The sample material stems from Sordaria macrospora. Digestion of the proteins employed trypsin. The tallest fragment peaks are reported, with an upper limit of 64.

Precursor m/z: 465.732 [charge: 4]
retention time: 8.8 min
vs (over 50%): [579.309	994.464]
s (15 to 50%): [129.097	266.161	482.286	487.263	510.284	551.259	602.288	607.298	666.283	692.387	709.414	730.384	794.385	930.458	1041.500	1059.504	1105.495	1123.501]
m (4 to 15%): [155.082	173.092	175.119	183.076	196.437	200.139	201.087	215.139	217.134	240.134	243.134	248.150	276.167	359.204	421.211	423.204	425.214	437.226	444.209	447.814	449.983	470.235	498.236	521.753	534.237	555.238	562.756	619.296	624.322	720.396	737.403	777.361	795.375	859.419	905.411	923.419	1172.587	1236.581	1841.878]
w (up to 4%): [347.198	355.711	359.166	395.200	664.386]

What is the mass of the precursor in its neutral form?
In daltons, 1858.899, from (m/z − 1.00728) × 4.

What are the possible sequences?
HKPFNLEAEKDQM(ox)TR
Confidence: 99%
Other contenders: none in contention

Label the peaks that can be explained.
y8 at 994.464, y9-H2O at 1105.495, prec++ at 930.458, y5-CH4SO at 602.288, b5-NH3 at 607.298, y5 at 666.283, y9 at 1123.501, y6 at 794.385, a4 at 482.286, y6-CH4SO at 730.384, y9-CH4SO at 1059.504, y4-CH4SO at 487.263, a6 at 709.414, y4 at 551.259, b2 at 266.161, b4 at 510.284, y7 at 923.419, y10-CH4SO at 1172.587, y1 at 175.119, b6-NH3 at 720.396, y7-H2O at 905.411, y2 at 276.167, int EA-CO at 173.092, y10 at 1236.581, int EA at 201.087, int LE-CO at 215.139, y3-CH4SO at 359.204, int LE at 243.134, y3 at 423.204, b7-NH3++ at 425.214, int EA-H2O at 183.076, b6 at 737.403, y6-NH3 at 777.361, y4-NH3 at 534.237, int AEKD at 444.209, b5 at 624.322, b2-H2O at 248.150, b11+++ at 437.226

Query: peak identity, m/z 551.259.
Ion: y4. m/z: 551.259. Corresponds to the last 4 residues (QMTR), charge 1+.

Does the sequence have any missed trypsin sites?
Missed sites: 1, after K10.